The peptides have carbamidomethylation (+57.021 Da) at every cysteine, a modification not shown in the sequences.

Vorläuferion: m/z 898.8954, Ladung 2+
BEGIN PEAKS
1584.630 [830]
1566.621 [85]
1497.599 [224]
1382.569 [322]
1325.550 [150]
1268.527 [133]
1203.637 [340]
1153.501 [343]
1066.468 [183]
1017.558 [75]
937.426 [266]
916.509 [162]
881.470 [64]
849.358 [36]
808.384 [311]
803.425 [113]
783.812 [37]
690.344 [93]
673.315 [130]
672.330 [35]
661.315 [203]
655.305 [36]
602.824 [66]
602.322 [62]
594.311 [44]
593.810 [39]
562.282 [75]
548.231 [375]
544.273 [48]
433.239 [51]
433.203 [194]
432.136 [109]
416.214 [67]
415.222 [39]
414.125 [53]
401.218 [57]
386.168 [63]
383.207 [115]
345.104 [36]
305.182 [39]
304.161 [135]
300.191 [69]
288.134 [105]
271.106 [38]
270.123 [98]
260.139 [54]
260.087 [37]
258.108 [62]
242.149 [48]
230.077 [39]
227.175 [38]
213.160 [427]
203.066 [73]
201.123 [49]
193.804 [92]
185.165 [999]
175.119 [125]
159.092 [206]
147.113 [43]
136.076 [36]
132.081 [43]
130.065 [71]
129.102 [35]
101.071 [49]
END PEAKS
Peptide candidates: {"VISDGGDSEQ[Deamidated]FIDEER": "moderate, 65%", "VISDGGDSEQ[Deamidated]FLDEER": "very low, 35%"}
Explained peaks, assuming the first: {"175.12": "y1", "185.17": "a2", "201.12": "IS internal", "203.07": "SD internal", "213.16": "b2", "230.08": "DGG internal", "260.09": "SDG internal", "300.19": "b3", "304.16": "y2", "345.10": "DGGD internal", "415.22": "b4", "433.20": "y3", "548.23": "y4", "661.32": "y5", "783.81": "y14-H2O 2+", "808.38": "y6", "849.36": "y15 2+", "937.43": "y7", "1066.47": "y8", "1153.50": "y9", "1268.53": "y10", "1325.55": "y11", "1382.57": "y12", "1497.60": "y13", "1566.62": "y14-H2O", "1584.63": "y14"}

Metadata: Sample origin: Homo sapiens. Fragment ions were generated by HCD.